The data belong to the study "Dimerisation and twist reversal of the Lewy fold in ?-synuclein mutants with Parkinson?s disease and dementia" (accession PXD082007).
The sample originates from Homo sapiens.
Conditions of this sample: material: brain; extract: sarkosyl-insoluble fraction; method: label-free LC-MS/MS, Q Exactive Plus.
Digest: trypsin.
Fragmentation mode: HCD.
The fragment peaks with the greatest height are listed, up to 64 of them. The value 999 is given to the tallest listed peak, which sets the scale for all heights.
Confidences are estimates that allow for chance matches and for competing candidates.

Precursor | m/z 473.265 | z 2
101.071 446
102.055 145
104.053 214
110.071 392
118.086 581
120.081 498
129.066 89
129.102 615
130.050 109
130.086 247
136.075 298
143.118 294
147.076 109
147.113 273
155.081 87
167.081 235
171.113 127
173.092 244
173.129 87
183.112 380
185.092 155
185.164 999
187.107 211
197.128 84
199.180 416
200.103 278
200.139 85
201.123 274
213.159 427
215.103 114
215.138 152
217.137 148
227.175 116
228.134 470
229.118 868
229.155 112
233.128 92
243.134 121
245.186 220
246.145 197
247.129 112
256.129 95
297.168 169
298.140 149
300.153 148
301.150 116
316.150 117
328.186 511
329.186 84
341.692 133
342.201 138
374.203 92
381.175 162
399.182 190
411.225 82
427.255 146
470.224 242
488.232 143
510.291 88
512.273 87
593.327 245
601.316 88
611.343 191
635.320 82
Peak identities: a2 (185.164) | y2-NH3 (229.118) | y1 (118.086) | b3 (328.186) | y2-H2O (228.134) | immonium Q (101.071) | b2 (213.159) | y2 (246.145) | b6-H2O (611.343) | internal-DVT-H2O (298.140) | y3-NH3 (300.153) | b4 (427.255) | internal-DVT (316.150) | internal-TAQ (301.150) | b5-H2O (510.291) | y6-NH3 (601.316)
Sequences that fit: {"LVDVTTAQV": "secure, 99%"}
Elemental formula: C41H72N10O15 | Monoisotopic mass: 944.5179 Da | Matched intensity: 38% | Protein: D-glutamate cyclase, mitochondrial (DGLUCY, Q7Z3D6) | Residues: 608-616 | Species: Homo sapiens